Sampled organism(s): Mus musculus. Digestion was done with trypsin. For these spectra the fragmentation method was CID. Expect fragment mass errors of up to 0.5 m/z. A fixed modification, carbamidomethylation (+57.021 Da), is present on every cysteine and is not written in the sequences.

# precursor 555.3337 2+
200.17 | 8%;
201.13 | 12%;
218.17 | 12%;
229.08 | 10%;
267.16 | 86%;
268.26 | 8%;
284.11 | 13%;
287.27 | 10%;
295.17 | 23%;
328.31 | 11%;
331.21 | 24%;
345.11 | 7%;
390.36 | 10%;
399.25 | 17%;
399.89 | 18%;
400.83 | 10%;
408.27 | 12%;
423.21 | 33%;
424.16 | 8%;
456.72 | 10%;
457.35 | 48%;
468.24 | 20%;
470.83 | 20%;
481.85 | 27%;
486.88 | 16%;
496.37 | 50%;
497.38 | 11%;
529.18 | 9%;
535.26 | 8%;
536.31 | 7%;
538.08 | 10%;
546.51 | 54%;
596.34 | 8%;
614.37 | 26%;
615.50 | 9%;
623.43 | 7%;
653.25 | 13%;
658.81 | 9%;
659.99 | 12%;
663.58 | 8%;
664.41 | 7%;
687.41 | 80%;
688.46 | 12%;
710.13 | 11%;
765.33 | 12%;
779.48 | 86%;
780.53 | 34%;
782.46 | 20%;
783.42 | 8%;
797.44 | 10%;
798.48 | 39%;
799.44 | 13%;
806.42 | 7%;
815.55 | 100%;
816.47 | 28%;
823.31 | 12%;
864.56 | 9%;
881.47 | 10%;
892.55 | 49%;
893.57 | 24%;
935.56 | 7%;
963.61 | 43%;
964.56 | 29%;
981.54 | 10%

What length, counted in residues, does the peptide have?
The peptide has 9 residues.

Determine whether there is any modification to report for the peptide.
Yes, as follows: a heavy SILAC label on K8 and a heavy SILAC label on K9.

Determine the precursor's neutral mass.
Result 1108.653 Da; calc: (m/z − 1.00728) × 2.

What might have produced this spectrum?
FFQMVGLK[+6.0201]K[+6.0201]
Probability correct: 0.99

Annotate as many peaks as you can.
y2+ (287.27); y4+ (457.35); y6+ (687.41); y7+ (815.55); y7++ (408.27); y8++ (481.85); b2+ (295.17); b3+ (423.21); b5+ (653.25); b7+ (823.31); y7-NH3+ (798.48); b7-NH3+ (806.42); a2+ (267.16); precursor-H2O++ (546.51); b3+ iso1 (424.16); y6+ iso1 (688.46); y7-NH3+ iso1 (799.44); y7+ iso1 (816.47)